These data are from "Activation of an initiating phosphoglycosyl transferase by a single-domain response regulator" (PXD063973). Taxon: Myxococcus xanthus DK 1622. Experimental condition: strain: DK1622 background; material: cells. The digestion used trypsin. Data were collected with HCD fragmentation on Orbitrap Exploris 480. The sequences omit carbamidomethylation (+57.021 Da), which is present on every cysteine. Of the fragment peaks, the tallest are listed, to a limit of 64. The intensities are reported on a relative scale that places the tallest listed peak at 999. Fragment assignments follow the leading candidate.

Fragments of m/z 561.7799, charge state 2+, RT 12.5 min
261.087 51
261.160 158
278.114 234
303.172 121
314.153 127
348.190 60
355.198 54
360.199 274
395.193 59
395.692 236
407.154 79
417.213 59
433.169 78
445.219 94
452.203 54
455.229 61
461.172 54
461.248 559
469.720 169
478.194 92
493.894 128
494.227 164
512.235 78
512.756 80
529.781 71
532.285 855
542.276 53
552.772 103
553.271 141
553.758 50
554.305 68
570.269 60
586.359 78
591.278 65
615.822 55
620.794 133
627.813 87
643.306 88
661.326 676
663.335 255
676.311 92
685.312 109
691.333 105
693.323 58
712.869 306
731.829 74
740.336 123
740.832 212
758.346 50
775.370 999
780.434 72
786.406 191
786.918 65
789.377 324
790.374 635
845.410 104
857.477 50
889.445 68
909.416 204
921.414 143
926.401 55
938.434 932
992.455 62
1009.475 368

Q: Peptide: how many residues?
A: It has 11 residues.

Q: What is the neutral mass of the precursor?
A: 1121.545 Da, which is the difference m/z − 1.00728 multiplied by 2.

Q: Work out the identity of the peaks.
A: y4 = 360.20, y5 = 461.25, y6 = 532.29, y7 = 661.33, y8 = 775.37, y9 = 938.43, y9++ = 469.72, y10 = 1009.48, b3 = 348.19, b5 = 591.28, y8-NH3 = 758.35, y9-NH3 = 921.41, y10-NH3 = 992.46, precursor-H2O++ = 552.77, precursor-NH3++ = 553.27, internal YN = 278.11, internal YNE = 407.15, internal AYNE = 478.19

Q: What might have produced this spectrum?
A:
1. LAYNEATGGAR (confidence 0.99)

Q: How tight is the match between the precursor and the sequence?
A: The calculated m/z comes out at 561.7805, for an error of -1.1 ppm.

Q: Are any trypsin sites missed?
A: Zero.